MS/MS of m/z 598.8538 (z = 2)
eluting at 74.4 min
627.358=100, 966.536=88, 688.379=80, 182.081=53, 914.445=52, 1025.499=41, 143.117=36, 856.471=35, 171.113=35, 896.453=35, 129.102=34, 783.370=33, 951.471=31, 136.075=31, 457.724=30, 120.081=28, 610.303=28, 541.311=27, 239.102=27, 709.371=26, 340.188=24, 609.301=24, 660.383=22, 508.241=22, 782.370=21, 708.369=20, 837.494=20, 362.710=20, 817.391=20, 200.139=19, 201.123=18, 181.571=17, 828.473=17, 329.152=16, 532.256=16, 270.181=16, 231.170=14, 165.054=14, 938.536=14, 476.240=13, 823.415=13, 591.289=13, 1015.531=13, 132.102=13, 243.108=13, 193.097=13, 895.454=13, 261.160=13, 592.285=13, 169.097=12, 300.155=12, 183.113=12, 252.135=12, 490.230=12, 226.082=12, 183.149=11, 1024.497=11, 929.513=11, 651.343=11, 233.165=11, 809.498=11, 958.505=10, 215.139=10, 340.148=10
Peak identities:
* 132.102 = y1
* 231.170 = y2
* 856.471 = y8
* 627.358 = b6
* 362.710 = b7²⁺
* 837.494 = b8
* 966.536 = b9
* 809.498 = a8
* 938.536 = a9
Ranking:
* RLAGTQPLEVL [high, 99%]
Monoisotopic mass: 1195.6925 Da | Precursor mass error: +0.5 ppm | Intensity explained: 21% | Bond coverage: 6 of 10 | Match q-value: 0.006 | Protein: Ubiquitin-like modifier-activating enzyme 1 (UBA1, P22314) | Location: 678-688 | Taxon: Homo sapiens | Residues whose order the peaks leave open: R1-A3, G4-Q6
Likely also present: DGRVLFPATGY, 2+, precursor 598.31. Ions: y1 182.081, y2 239.102, y3 340.148, y5 508.241, b5 541.311, b6 688.379

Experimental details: Sample: Homo sapiens. The proteins were cleaved with chymotrypsin. Fragmentation by HCD; spectra measured on Orbitrap Eclipse.